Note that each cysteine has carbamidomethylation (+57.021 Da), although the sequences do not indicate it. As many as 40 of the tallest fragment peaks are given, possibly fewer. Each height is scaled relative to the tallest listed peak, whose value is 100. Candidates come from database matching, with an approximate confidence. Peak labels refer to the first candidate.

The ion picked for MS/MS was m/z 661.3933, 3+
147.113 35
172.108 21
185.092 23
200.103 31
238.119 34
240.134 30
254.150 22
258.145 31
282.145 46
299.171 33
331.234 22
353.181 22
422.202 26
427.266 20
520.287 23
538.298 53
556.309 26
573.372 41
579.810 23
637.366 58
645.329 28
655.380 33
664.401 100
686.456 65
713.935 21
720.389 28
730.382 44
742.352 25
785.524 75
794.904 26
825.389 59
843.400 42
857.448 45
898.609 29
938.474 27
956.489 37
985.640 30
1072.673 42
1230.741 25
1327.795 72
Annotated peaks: 147.113 y1+; 172.108 a2+; 185.092 internal PS; 200.103 b2+; 240.134 internal VAS-H2O; 258.145 internal VAS; 282.145 b3-NH3+; 299.171 b3+; 331.234 y3+; 353.181 b4-NH3+; 427.266 internal IK(gg)A; 538.298 b6-H2O+; 556.309 b6+; 573.372 y4+; 637.366 b7-H2O+; 655.380 b7+; 664.401 y12++; 686.456 y5+; 713.935 y13++; 785.524 y6+; 898.609 y7+; 985.640 y8+; 1072.673 y9+; 1230.741 y11+; 1327.795 y12+
Peptide matches:
1. QAVASVVPSASSLVIK(gg)ALK: 99%
Molecular formula: C88H156N24O27
Monoisotopic mass: 1981.1572 Da
Matched intensity: 67%
Bonds covered: 13 of 18
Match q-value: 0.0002
Observed mass: 1981.158 Da
Order taken from the database: Q1-A2, A4-V6, S9-A10, A17-L18

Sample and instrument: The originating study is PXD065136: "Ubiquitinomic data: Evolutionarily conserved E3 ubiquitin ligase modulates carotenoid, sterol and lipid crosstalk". organism=Phaffia rhodozyma. Conditions of this sample: strain: CBS 6938; genotype: wild type; material: cells; time: 12 h culture; extract: K-ε-GG ubiquitin remnant peptide enrichment. The sample was digested using trypsin. Measured on Q Exactive HF-X (HCD).